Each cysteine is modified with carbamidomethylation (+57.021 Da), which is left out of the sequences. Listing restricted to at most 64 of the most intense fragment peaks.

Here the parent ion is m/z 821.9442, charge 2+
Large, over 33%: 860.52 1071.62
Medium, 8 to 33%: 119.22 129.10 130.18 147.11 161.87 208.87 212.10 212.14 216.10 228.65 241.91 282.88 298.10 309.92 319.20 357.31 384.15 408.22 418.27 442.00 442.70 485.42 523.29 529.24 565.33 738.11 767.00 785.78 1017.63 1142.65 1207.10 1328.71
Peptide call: VSQGEAPNPVVFVATK (confidence 99%)
Modifications: none
Chemical formula: C74H119N19O23
Explained intensity: 45%
Source protein: Metastasis associated 1 family, member 2 (MTA2, A0A671XI21)
Protein positions: 595-610
Organism: Sparus aurata
Measured neutral mass: 1641.874 Da
Peak assignments: {"y1-H2O": 129.10, "y1": 147.11, "y3": 319.20, "internal PNPV": 408.22, "y4": 418.27, "y5": 565.33, "y8": 860.52, "y10": 1071.62, "y11": 1142.65, "y13": 1328.71}

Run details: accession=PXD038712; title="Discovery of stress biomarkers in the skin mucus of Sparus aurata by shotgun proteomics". The sample originates from Sparus aurata. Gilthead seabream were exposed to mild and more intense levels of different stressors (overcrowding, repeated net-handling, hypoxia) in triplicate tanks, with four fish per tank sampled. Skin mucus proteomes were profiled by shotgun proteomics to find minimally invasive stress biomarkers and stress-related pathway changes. Sample conditions: material: skin mucus; treatment: hypoxia. Protease: trypsin. Run on Q Exactive.